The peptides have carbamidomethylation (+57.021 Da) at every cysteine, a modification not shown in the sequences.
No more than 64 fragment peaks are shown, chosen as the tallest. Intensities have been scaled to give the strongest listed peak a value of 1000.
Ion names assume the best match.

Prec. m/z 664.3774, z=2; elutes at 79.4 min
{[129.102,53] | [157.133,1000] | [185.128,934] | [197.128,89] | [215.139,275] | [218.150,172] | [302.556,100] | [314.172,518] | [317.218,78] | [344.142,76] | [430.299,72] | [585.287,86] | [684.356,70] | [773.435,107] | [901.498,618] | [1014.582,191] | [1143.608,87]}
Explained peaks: y2 +AK at 218.150, y3 +V at 317.218, y4 +L at 430.299, y7 +DEV at 773.435, y9 +GA at 901.498, y10 +I at 1014.582, b2 +AL at 185.128, b3 +E at 314.172, y1-H2O at 129.102, a2 at 157.133, int(DEV) at 344.142
Best candidate: ALEIGADEVLVAK
Match probability: 0.99
PTMs: none
Monoisotopic mass: 1326.7395 Da
Matched intensity: 84%
Bond coverage: 7 of 12
Protein match: UMP kinase (pyrH, A0ACD4B1L8)
Precursor neutral mass: 1326.740 Da
Residues whose order the peaks leave open: A1-L2, G5-A6, D7-V9, A12-K13

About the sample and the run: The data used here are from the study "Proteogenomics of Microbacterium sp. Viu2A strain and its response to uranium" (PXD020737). Species: Microbacterium sp. Conditions of this sample: strain: Viu2A. Proteolysis: trypsin. Source instrument: Q Exactive HF.